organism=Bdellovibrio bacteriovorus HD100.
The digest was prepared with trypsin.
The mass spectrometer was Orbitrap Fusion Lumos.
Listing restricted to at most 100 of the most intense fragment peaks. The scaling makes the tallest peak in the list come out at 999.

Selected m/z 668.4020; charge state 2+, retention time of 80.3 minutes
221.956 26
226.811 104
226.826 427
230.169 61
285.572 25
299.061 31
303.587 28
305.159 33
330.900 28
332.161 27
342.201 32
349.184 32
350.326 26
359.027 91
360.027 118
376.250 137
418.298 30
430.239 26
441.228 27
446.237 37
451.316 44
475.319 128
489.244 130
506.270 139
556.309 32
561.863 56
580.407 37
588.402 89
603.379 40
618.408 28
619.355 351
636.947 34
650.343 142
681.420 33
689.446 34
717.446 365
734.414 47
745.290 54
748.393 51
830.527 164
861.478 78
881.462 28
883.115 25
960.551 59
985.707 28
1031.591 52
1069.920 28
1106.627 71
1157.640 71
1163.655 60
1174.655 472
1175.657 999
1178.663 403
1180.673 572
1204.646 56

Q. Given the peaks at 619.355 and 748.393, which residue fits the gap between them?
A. The residue matching the gap of 129.038 is glutamate (E), residue mass 129.043.

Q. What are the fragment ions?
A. b4 (717.446), y5 (619.355), b5 (830.527), y4 (506.270), b1 (376.250), y4-NH3 (489.244), b2 (475.319), b3 (588.402), y7 (861.478), y8 (960.551), y6 (748.393), a4 (689.446), y2-NH3 (305.159), VLE internal (342.201), PSF internal (332.161)

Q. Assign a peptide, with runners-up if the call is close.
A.
* [TMTpro]-AVLEIPSFR - firm, 99%

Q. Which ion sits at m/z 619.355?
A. The ion observed at m/z 619.355 is y5. It represents the last 5 residues (IPSFR), charge 1+.